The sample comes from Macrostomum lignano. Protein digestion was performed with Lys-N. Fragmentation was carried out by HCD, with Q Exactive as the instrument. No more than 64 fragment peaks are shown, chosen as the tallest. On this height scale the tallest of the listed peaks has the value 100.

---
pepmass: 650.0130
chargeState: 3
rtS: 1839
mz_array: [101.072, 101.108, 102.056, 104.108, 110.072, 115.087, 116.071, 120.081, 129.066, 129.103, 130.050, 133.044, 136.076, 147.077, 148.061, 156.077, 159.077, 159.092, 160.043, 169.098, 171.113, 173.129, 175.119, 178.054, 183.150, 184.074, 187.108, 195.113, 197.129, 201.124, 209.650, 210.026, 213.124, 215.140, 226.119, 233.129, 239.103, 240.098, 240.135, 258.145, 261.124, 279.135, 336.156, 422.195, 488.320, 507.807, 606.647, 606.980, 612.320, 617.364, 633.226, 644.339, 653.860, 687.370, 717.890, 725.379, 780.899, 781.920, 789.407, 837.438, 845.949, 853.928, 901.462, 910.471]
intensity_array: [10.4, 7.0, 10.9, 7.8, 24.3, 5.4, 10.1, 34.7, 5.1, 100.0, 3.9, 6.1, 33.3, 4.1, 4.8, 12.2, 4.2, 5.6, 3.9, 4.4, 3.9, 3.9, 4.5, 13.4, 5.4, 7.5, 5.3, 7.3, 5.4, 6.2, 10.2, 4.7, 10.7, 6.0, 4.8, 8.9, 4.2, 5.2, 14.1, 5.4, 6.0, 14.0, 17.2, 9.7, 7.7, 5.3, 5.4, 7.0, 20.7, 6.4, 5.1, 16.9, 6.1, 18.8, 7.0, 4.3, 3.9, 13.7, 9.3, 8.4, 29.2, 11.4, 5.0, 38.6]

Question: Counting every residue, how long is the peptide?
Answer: Length: 15 residues.

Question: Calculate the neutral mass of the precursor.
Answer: M = (m/z − 1.00728) × 3 = 1947.017 Da.

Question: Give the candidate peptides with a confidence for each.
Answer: KEQQQYERQLEVTRL (confidence 99%)

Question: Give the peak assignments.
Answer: 101.072: immonium Q, 101.108: a1, 102.056: immonium E, 136.076: immonium Y, 240.135: b2-18, 258.145: b2, 488.320: y4, 507.807: y8^2, 617.364: y5, 644.339: precursor-17^3, 653.860: y10^2, 717.890: y11^2, 781.920: y12^2, 837.438: y13-17^2, 845.949: y13^2, 901.462: y14-18^2, 910.471: y14^2

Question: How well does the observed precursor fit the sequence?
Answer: The theoretical m/z is 650.0131, which gives an error of -0.1 ppm.